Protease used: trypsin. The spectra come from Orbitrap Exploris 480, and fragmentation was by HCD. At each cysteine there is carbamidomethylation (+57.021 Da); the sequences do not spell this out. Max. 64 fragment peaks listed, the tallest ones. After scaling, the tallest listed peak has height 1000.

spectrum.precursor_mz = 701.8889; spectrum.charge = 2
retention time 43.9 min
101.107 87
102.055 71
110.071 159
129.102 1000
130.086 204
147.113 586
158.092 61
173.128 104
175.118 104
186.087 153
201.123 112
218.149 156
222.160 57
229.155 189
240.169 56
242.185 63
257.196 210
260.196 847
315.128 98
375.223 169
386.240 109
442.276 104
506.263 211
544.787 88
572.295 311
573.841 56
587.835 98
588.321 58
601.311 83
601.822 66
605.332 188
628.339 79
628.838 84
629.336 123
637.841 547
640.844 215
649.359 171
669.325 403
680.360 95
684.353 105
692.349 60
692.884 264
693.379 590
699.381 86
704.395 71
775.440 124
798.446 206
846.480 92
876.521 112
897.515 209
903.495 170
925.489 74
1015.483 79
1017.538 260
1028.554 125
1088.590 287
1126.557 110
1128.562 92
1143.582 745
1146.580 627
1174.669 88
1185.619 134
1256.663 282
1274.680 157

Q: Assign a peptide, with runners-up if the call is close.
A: KKENGAAVVMDLK - 99%

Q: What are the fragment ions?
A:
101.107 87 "a1"
102.055 71 "imm E"
110.071 159 "n/a"
129.102 1000 "y1-H2O"
130.086 204 "y1-NH3"
147.113 586 "y1"
158.092 61 "n/a"
173.128 104 "n/a"
175.118 104 "n/a"
186.087 153 "n/a"
201.123 112 "n/a"
218.149 156 "n/a"
222.160 57 "n/a"
229.155 189 "n/a"
240.169 56 "b2-NH3"
242.185 63 "y2-H2O"
257.196 210 "b2"
260.196 847 "y2"
315.128 98 "n/a"
375.223 169 "y3"
386.240 109 "b3"
442.276 104 "n/a"
506.263 211 "y4"
544.787 88 "n/a"
572.295 311 "b11^2"
573.841 56 "n/a"
587.835 98 "n/a"
588.321 58 "n/a"
601.311 83 "n/a"
601.822 66 "n/a"
605.332 188 "y5"
628.339 79 "b6"
628.838 84 "b12^2"
629.336 123 "b12^2 iso1"
637.841 547 "y12^2"
640.844 215 "n/a"
649.359 171 "n/a"
669.325 403 "n/a"
680.360 95 "n/a"
684.353 105 "n/a"
692.349 60 "n/a"
692.884 264 "precursor-H2O^2"
693.379 590 "precursor-NH3^2"
699.381 86 "b7"
704.395 71 "y6"
775.440 124 "y7"
798.446 206 "b8"
846.480 92 "y8"
876.521 112 "n/a"
897.515 209 "b9"
903.495 170 "y9"
925.489 74 "n/a"
1015.483 79 "n/a"
1017.538 260 "y10"
1028.554 125 "b10"
1088.590 287 "n/a"
1126.557 110 "b11-NH3"
1128.562 92 "y11-H2O"
1143.582 745 "b11"
1146.580 627 "y11"
1174.669 88 "n/a"
1185.619 134 "n/a"
1256.663 282 "b12"
1274.680 157 "y12"

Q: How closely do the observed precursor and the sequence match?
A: By calculation the m/z is 701.8898, which means an error of -1.2 ppm.

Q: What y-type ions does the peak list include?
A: y1, y2, y3, y4, y5, y6, y7, y8, y9, y10, y11 and y12.